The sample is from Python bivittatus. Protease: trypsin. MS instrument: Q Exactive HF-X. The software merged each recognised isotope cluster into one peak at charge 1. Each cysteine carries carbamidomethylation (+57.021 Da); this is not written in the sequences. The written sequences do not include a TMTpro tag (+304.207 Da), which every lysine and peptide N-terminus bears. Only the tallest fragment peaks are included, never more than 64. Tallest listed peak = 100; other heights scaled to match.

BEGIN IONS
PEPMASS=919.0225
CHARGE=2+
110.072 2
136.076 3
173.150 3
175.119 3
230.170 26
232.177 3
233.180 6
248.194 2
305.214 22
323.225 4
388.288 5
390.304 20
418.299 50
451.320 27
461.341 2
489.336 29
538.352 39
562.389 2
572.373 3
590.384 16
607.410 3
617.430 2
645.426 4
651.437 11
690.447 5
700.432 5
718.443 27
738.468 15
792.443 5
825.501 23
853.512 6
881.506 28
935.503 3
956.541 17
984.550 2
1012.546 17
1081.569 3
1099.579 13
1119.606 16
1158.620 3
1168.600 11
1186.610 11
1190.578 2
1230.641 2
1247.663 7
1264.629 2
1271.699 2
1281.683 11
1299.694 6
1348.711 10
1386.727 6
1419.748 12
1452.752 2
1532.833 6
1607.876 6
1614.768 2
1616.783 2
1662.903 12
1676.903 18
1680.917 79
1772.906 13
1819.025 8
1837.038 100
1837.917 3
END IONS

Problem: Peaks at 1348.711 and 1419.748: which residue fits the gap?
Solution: The gap amounts to 71.037; the matching residue is alanine (A) at residue mass 71.037.

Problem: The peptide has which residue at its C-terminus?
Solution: K (lysine).

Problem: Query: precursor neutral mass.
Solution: 1836.030 Da, i.e. (m/z − 1.00728) × 2.

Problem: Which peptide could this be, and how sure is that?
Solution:
1) LATQYMSSISK (prob. 0.99)

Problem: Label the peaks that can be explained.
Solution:
136.076 → imm. Y
305.214 → intact tag
390.304 → a1
418.299 → b1
451.320 → y1
461.341 → a2
489.336 → b2
538.352 → y2
562.389 → a3
572.373 → b3-H2O
590.384 → b3
651.437 → y3
690.447 → a4
700.432 → b4-H2O
718.443 → b4
738.468 → y4
825.501 → y5
853.512 → a5
881.506 → b5
956.541 → y6
984.550 → a6
1012.546 → b6
1081.569 → b7-H2O
1099.579 → b7
1119.606 → y7
1158.620 → a8
1168.600 → b8-H2O
1186.610 → b8
1230.641 → y8-NH3
1247.663 → y8
1271.699 → a9
1281.683 → b9-H2O
1299.694 → b9
1348.711 → y9
1386.727 → b10
1419.748 → y10
1837.038 → prec

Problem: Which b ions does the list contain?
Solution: b1, b2, b3, b4, b5, b6, b7, b8, b9 and b10.

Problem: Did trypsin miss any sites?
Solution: It has none.